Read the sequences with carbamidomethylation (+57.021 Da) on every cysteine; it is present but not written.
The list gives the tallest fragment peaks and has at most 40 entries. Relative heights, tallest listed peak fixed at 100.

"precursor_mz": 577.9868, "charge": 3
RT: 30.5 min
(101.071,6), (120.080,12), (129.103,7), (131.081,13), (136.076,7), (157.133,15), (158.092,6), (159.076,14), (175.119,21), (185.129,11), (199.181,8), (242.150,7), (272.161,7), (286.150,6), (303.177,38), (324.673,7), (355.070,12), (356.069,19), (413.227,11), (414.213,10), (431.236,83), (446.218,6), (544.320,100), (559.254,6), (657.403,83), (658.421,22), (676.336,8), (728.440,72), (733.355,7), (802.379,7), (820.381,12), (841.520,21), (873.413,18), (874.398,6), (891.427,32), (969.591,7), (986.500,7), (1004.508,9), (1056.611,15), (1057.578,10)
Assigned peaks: y1 = 175.119, y3 = 303.177, y4 = 431.236, y5 = 544.320, y6 = 657.403, y7 = 728.440, y8 = 841.520, y10 = 969.591, y11 = 1056.611, b2 = 159.076, b3 = 272.161, b7 = 676.336, b9 = 820.381, b10 = 891.427, b11 = 1004.508, y1-NH3 = 158.092, y3-NH3 = 286.150, y4-H2O = 413.227, y4-NH3 = 414.213, b6-H2O = 559.254, b9-H2O = 802.379, b10-H2O = 873.413, b11-H2O = 986.500, a2 = 131.081, AL-CO internal = 157.133, AL internal = 185.129, LQ internal = 242.150, Imm-Q = 101.071
Proposed peptides:
- SALTM(+15.99)GVSGALALLQGAR 99%
Modifications: oxidation on M5; Molecular formula: C73H130N22O24S; Calculated mass: 1730.9349 Da; Backbone bonds with an ion: 12 of 17; Residues whose order the peaks leave open: S1-A2, T4-V7, G16-A17

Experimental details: The sample was digested using trypsin. Instrument | Orbitrap Exploris 480.